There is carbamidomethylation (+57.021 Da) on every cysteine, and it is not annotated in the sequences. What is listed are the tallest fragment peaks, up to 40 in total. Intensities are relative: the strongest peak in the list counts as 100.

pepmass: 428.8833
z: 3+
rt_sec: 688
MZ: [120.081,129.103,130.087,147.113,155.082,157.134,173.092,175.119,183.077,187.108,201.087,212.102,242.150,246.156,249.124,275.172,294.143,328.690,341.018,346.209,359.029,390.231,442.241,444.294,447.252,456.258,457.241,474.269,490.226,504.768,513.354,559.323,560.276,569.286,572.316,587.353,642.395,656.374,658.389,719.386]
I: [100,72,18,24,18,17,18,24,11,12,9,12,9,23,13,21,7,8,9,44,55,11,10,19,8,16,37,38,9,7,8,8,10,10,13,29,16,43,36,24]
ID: FEDNHERPIK, confident
PTMs: none; Formula: C56H85N17O18; Bonds covered: 7 of 9; Measured neutral mass: 1283.628 Da; Order taken from the database: R7-I9
Annotated peaks: 120.08 -> F immonium; 129.10 -> y1-H2O+; 147.11 -> y1+; 130.09 -> y1-NH3+; 642.40 -> y5+; 249.12 -> a2+; 390.23 -> y6++; 569.29 -> y9++; 560.28 -> y9-H2O++; 513.35 -> y4+; 447.25 -> y7++; 504.77 -> y8++
Likely co-fragmented peptide: EAALQAGAK [z=2] - 201.09 -> b2+; 275.17 -> y3+; 346.21 -> y4+; 474.27 -> y5+; 587.35 -> y6+; 658.39 -> y7+

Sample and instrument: Sample source (organism): Moorella thermoacetica ATCC 39073. Sample details: strain: ATCC 39073. Peptides were generated by digestion with trypsin. Measured on Orbitrap Fusion Lumos (HCD).